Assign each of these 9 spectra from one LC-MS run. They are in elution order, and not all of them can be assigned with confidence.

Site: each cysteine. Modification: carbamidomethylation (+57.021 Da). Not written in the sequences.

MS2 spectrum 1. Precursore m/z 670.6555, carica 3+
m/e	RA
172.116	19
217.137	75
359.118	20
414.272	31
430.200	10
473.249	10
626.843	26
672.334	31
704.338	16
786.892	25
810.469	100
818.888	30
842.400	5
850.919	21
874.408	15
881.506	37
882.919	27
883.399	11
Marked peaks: 473.249: y9++ | 704.338: y13++ | 818.888: y15++ | 882.919: y16++ | 672.334: y13-CH4SO++ | 786.892: y15-CH4SO++ | 850.919: y16-CH4SO++ | 874.408: y16-NH3++ | 217.137: a2
Putative peptide: MIQTQSM(ox)LDVADNSGARR with an M+1 precursor, about even, 60%

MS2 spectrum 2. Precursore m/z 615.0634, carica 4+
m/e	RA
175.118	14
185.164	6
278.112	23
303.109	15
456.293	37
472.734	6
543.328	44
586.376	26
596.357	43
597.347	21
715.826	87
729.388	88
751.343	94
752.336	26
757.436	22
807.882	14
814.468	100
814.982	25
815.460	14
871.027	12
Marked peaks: 175.118: y1 | 456.293: y4 | 543.328: y5 | 729.388: y7 | 715.826: b13++ | 751.343: b14++ | 807.882: b15++
Putative peptide: LSALHHDHAEGFDALLGESPAIR with an M+1 precursor, highly likely, 90%
Mods: none | Theoretical neutral mass: 2455.2244 Da | Taxon: Pseudomonas putida | Order not shown by the fragments: L1-D13, G17-E18, P20-I22

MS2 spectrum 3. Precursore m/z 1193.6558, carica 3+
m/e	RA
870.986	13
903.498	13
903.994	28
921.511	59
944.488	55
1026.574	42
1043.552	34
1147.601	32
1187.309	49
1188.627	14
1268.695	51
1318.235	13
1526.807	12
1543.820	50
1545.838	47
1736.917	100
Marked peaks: 944.488: y12 | 1043.552: y13 | 1526.807: y20 | 1736.917: y22 | 870.986: b16++ | 921.511: b17++ | 1026.574: b19++ | 1187.309: p-H2O+++
Putative peptide: MGTIESLRPVKIEGTKTPIGGGAGAIVGGVAGSAVGGGR with an M+1 precursor, about even, 60%

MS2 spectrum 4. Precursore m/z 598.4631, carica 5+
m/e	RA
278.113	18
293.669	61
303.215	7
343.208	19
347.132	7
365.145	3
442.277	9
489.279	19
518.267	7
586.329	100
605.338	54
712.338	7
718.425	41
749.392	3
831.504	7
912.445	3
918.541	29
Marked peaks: 303.215: y2 | 489.279: y4 | 586.329: y5 | 293.669: y5++ | 749.392: y6 | 912.445: y7 | 712.338: y11++
Putative peptide: EDFEDRDDENWLCHTLYYPGEKR with an M+1 precursor, highly likely, 85%; EDFEDRDDEN(deam)WLCHTLYYPGEKR, less likely, 5%
Mods: only the fixed ones | Theoretical neutral mass: 2986.2828 Da | Taxon: Pseudomonas putida | Order not shown by the fragments: E1-L12, C13-L16, G20-E21, K22-R23

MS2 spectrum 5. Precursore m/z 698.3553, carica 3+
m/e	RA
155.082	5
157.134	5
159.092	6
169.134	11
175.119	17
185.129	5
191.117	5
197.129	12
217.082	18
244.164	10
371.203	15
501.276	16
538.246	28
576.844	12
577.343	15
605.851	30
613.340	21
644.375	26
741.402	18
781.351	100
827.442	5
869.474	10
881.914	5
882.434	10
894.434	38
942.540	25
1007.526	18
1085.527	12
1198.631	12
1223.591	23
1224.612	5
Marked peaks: 538.246: y4 | 781.351: y6 | 894.434: y7 | 1007.526: y8 | 1223.591: y10 | 613.340: b6 | 741.402: b7 | 371.203: b7++ | 869.474: b8 | 1085.527: b10 | 1198.631: b11 | 217.082: int SE | 159.092: Imm-W
Putative peptide: LRGTANQQSELLGWFEDK with an M+1 precursor, highly likely, 90%
Mods: none | Theoretical neutral mass: 2091.0385 Da | Taxon: Pseudomonas putida | Order not shown by the fragments: L1-N6, S9-E10, G13-W14, F15-K18

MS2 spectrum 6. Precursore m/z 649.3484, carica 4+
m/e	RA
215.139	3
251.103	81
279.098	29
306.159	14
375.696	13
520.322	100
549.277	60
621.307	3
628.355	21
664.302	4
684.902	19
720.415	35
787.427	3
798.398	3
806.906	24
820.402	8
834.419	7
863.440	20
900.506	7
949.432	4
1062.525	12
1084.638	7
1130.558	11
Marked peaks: 520.322: y9++ | 628.355: y11++ | 684.902: y12++ | 720.415: y13++ | 621.307: b5 | 863.440: b7 | 215.139: int IT
Putative peptide: NLHQQLEYQAITDPLTGLLNRR with an M+1 precursor, more likely than not, 70%; NLHQQLEYQ(deam)AITDPLTGLLNRR, less likely, 20%
Taxon: Pseudomonas putida

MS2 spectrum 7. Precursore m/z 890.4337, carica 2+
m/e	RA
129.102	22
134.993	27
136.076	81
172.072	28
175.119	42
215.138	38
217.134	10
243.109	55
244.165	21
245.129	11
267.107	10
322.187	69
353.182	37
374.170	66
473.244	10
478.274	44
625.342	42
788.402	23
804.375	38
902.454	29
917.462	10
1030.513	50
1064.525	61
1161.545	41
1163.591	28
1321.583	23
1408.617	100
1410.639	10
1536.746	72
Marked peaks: 244.165: y2 | 804.375: y8 | 917.462: y9 | 1064.525: y10 | 1163.591: y11 | 1536.746: y14 | 172.072: b2 | 243.109: b3 | 129.102: y1-H2O | 374.170: int PFE
Putative peptide: NGAPFEVFLAADDSTPK with an M+1 precursor, highly likely, 90%
Mods: none | Theoretical neutral mass: 1777.8523 Da | Taxon: Pseudomonas putida | Order not shown by the fragments: N1-G2, P4-E6, A10-T15, P16-K17

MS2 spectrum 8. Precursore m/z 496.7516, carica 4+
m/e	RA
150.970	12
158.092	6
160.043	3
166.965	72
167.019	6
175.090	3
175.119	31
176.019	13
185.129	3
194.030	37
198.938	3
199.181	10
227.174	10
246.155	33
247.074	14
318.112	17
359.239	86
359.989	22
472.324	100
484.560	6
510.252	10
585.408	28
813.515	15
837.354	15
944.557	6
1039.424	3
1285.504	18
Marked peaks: 175.119: y1 | 246.155: y2 | 359.239: y3 | 472.324: y4 | 585.408: y5 | 813.515: y7 | 944.557: y8 | 837.354: b7 | 1039.424: b9 | 1285.504: b11 | 158.092: y1-NH3 | 185.129: int LA | 199.181: int LL-CO | 227.174: int LL | 247.074: int DM | 318.112: int DMA
Putative peptide: KFGCQTDMAMDLLILAR with an M+1 precursor, almost certain, 99%
Mods: only the fixed ones | Theoretical neutral mass: 1981.9788 Da | Taxon: Pseudomonas putida | Order not shown by the fragments: K1-D7, M8-A9

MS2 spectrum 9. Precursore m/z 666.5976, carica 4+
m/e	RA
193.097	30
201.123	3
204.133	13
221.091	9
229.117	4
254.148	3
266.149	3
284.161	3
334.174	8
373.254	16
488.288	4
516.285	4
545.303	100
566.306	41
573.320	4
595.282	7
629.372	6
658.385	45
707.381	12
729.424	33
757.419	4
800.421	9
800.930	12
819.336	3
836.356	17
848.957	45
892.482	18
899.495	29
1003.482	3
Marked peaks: 204.133: y2 | 899.495: y8 | 707.381: y12++ | 800.421: y14++ | 848.957: y15++ | 566.306: y15+++ | 266.149: int PSV-H2O | 284.161: int PSV | 800.930: y14++ isotope
Putative peptide: AQM(ox)NYDLIPSVIYTHPEIAWVGK with an M+2 precursor, about even, 55%

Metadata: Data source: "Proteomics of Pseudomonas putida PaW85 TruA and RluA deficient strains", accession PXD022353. Species: Pseudomonas putida KT2440. Conditions of this sample: strain: PaW85 (KT2440 isogenic); material: whole cells; genotype: wild type; medium: M9 glucose + casamino acids; time: mid-log phase. The digesting enzyme was trypsin. The mass spectrometer was LTQ Orbitrap XL.